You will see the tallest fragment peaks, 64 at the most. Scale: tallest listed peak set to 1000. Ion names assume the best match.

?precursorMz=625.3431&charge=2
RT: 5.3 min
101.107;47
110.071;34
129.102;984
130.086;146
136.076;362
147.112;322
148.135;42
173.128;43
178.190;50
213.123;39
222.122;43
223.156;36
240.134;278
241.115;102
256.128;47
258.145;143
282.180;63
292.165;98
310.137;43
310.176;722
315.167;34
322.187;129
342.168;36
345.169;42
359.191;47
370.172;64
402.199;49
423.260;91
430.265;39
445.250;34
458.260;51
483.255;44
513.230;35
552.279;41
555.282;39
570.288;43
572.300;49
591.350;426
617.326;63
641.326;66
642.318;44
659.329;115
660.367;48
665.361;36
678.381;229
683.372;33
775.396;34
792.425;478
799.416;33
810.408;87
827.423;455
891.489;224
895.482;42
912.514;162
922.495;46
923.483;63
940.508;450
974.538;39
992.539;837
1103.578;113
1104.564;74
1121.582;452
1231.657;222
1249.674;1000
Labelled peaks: y1 +K = 147.11, y2 +Y = 310.18, y3 +I = 423.26, y5 +PA = 591.35, y6 +S = 678.38, y7 +N = 792.43, y8 +V = 891.49, y9 +T = 992.54, y10 +E = 1121.58, b2 +KE = 258.15, b3 +T = 359.19, b4 +V = 458.26, b5 +N = 572.30, b6 +S = 659.33, b8 +PA = 827.42, b9 +I = 940.51, b10 +Y = 1103.58, y1-H2O = 129.10, y1-NH3 = 130.09, y2-H2O = 292.17, y6-H2O = 660.37, y7-NH3 = 775.40, y9-H2O = 974.54, y10-NH3 = 1104.56, b2-H2O = 240.13, b2-NH3 = 241.12, b3-NH3 = 342.17, b5-NH3 = 555.28, b6-H2O = 641.33, b8-NH3 = 810.41, b9-H2O = 922.50, b9-NH3 = 923.48, a1 = 101.11, a4 = 430.27, a9 = 912.51, prec = 1249.67, int(SPA) = 256.13, int(PAI) = 282.18, int(TVN) = 315.17, int(NSPA) = 370.17, int(TVNS) = 402.20, imm. Y = 136.08
Putative peptide: KETVNSPAIYK
Estimated confidence: secure, 99%
Other candidates: none in contention
Modifications: none | Chemical formula: C56H92N14O18 | Calculated mass: 1248.6714 Da | Backbone bonds with an ion: 9 of 10 | Observed mass: 1248.672 Da | Order taken from the database: P7-A8

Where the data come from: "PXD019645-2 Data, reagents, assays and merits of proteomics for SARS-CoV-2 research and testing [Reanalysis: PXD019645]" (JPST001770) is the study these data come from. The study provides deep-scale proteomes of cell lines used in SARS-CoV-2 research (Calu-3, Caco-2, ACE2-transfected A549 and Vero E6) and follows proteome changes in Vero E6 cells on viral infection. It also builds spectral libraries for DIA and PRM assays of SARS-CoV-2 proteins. Protein cleavage by trypsin. The experiment used Orbitrap Fusion Lumos as its mass spectrometer.